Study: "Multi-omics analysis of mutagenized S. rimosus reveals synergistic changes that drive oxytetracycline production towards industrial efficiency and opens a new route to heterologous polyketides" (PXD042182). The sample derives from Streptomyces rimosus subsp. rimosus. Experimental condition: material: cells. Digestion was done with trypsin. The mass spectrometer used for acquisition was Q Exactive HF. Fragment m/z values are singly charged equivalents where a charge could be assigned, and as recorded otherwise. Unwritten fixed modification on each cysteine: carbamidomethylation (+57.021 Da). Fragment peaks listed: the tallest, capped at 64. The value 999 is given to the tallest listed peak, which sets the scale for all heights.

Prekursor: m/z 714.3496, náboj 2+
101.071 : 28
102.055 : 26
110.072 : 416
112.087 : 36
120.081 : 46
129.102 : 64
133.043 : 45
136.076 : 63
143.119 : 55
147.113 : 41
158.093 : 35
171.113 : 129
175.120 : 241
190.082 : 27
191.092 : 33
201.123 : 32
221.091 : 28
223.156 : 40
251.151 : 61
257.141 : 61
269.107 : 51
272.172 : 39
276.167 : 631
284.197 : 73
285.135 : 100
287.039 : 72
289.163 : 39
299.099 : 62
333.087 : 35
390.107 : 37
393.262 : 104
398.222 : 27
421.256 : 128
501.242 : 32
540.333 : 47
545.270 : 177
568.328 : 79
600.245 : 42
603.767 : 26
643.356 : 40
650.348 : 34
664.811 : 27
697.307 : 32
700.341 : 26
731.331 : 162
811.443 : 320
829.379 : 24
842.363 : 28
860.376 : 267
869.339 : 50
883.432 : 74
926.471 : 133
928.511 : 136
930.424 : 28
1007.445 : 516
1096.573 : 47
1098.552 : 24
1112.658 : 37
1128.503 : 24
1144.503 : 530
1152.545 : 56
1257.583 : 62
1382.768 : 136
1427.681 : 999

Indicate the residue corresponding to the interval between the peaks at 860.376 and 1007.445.
Observed 147.069, residue mass 147.068, matched to phenylalanine (F).

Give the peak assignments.
y1 = 175.120, y2 = 276.167, y5 = 545.270, y7 = 731.331, y8 = 860.376, y9 = 1007.445, y10 = 1144.503, y11 = 1257.583, y12^2+ = 664.811, b2 = 171.113, b3 = 284.197, b4 = 421.256, b5 = 568.328, b8 = 883.432, y1-NH3 = 158.093, y8-H2O = 842.363, a2 = 143.119, a4 = 393.262, a5 = 540.333, IH-CO internal = 223.156, IH internal = 251.151, HF-CO internal = 257.141, HF internal = 285.135, IHF internal = 398.222, imm(E) = 102.055, imm(H) = 110.072, imm(R-NH3) = 112.087, imm(F) = 120.081

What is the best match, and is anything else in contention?
VAIHFEGEPGDTR
P(correct): 0.99
Close rivals: -

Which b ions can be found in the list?
b2, b3, b4, b5 and b8.